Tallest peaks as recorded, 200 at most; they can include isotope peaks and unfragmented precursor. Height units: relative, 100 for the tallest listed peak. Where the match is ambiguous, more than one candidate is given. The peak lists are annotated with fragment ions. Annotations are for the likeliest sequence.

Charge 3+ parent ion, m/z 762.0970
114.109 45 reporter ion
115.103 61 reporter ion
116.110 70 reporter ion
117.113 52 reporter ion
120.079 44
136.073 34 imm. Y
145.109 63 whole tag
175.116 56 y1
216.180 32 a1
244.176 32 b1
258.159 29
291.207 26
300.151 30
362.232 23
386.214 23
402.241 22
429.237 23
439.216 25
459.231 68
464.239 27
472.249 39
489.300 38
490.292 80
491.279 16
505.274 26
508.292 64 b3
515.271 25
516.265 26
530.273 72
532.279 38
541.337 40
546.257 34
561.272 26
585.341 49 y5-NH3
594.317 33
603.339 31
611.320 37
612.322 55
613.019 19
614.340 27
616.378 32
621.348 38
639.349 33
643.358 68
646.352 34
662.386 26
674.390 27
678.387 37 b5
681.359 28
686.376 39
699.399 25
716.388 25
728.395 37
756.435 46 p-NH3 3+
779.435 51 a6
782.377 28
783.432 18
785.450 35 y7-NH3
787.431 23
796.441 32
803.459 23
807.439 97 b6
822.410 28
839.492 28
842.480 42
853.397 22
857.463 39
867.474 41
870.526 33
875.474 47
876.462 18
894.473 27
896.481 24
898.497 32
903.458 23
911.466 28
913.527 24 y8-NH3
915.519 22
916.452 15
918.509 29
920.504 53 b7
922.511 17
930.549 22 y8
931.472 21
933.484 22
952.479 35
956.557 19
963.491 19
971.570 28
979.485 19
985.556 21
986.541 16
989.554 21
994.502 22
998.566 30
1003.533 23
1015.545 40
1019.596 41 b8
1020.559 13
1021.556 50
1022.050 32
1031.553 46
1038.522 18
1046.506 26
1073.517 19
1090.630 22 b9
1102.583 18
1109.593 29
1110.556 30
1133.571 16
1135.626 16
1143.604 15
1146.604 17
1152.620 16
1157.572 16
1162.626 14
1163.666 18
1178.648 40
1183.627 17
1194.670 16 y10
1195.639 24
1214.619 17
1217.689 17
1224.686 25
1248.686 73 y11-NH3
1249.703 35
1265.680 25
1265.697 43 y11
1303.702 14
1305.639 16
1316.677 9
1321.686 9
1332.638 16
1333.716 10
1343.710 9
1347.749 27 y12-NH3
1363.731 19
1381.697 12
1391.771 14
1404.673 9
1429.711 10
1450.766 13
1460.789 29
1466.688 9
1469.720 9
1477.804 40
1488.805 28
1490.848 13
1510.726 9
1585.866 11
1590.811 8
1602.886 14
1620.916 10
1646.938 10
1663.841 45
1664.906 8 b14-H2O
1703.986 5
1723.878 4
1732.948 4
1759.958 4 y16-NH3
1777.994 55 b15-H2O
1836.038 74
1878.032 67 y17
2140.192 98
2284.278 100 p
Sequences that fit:
1. (itraq4)-VYTLGELVAYTQSLIGTRR | 99%
Modified residues: an iTRAQ 4-plex tag on the N-terminus
Theoretical neutral mass: 2283.2709 Da
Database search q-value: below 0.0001
From protein: Complex I NDUFA9 subunit family protein (DN052_02185, A0A2W1KRE6)
Neutral mass: 2283.269 Da
Order not fixed by the main ion series: L4-G5, Y10-T11, Q12-R18

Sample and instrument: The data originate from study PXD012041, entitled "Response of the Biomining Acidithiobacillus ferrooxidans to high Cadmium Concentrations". Sample: Acidithiobacillus ferrooxidans ATCC 53993. The sample: strain: ATCC 53993; material: cells; itraq mix: control (114), adapted to 100 mM CdSO4 (115), 60 min shock in 75 mM CdSO4 (116). Digestion protease: trypsin. The instrument in this experiment was TripleTOF 5600.